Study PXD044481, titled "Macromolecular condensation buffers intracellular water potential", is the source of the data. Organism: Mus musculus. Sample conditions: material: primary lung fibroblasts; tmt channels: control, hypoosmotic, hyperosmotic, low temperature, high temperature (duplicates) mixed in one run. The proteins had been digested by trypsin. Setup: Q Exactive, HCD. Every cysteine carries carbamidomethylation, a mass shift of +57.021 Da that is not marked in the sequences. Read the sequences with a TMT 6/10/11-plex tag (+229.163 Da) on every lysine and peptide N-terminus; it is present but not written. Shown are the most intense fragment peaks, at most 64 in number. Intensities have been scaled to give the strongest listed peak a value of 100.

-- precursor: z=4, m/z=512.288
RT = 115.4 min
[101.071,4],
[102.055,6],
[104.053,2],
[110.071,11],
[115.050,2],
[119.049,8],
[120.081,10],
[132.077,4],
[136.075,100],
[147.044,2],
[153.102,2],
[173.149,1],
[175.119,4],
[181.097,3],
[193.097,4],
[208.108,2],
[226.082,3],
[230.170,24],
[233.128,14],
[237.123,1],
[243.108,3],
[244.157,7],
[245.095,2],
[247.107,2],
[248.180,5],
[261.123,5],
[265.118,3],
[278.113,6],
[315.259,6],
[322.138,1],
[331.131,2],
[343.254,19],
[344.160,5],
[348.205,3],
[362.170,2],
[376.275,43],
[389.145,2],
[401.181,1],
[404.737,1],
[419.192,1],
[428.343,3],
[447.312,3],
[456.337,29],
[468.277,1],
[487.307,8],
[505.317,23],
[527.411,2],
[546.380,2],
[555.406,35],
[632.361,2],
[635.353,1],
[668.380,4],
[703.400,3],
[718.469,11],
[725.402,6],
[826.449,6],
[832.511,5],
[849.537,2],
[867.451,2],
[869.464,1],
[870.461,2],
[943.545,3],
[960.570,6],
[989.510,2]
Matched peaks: 376.275 (y1 +K), 505.317 (y2 +E), 668.380 (y3 +Y), 725.402 (y4 +G), 826.449 (y5 +T), 989.510 (y6 +Y), 343.254 (b1 +I), 456.337 (b2 +I), 555.406 (b3 +V), 718.469 (b4 +Y), 832.511 (b5 +N), 960.570 (b6 +Q), 487.307 (y2-18), 244.157 (y2-18^2), 943.545 (b6-17), 315.259 (a1), 428.343 (a2), 527.411 (a3), 233.128 (internal PY-28), 237.123 (internal YT-28), 243.108 (internal NQ), 247.107 (internal YT-18), 261.123 (internal PY), 265.118 (internal YT), 278.113 (internal YN), 322.138 (internal YTG), 344.160 (internal PYT-18), 362.170 (internal PYT), 419.192 (internal PYTG), 101.071 (imm. Q), 102.055 (imm. E), 136.075 (imm. Y), 230.170 (whole tag)
Match: IIVYNQPYTGYEK, probability 99%
Mods: only the fixed ones
Share of listed intensity explained: 81%
Bond coverage: 12 of 12
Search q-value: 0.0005
Protein: Carboxypeptidase Q (Cpq, Q9WVJ3)
Order not shown by the fragments: none